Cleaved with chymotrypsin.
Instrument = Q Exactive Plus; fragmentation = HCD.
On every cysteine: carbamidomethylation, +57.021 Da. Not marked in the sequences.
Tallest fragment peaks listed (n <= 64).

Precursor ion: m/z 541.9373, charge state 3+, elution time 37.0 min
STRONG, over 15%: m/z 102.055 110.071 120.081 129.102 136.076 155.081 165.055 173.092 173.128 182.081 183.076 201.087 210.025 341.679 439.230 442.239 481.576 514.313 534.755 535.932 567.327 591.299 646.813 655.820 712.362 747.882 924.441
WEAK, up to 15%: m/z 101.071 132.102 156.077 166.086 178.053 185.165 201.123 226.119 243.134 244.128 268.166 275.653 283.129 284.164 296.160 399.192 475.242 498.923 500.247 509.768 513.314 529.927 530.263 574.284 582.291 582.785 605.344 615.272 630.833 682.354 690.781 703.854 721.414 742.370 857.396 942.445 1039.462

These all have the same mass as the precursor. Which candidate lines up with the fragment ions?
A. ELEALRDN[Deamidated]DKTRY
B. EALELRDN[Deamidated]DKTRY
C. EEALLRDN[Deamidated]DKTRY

Answer: B
Ion matches (b and y): 12 for A, 14 for B and 11 for C.

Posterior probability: 99%
Peak labels:
102.055 a1
136.076 imm Y
173.092 a2
182.081 y1
183.076 b2-H2O
201.087 b2
243.134 internal LE
244.128 internal DK
275.653 y4-NH3++
284.164 y4++
296.160 b3-H2O
341.679 y5++
399.192 y6++
439.230 y3
475.242 y11+++
498.923 y12+++
500.247 internal LRDN[Deamidated]
534.755 y8++
535.932 p-H2O+++
567.327 y4
582.291 y9-H2O++
582.785 y9-NH3++
591.299 y9++
646.813 y10-H2O++
655.820 y10++
682.354 y5
703.854 y11-NH3++
712.362 y11++
747.882 y12++
924.441 b8-H2O
942.445 b8
1039.462 b9-H2O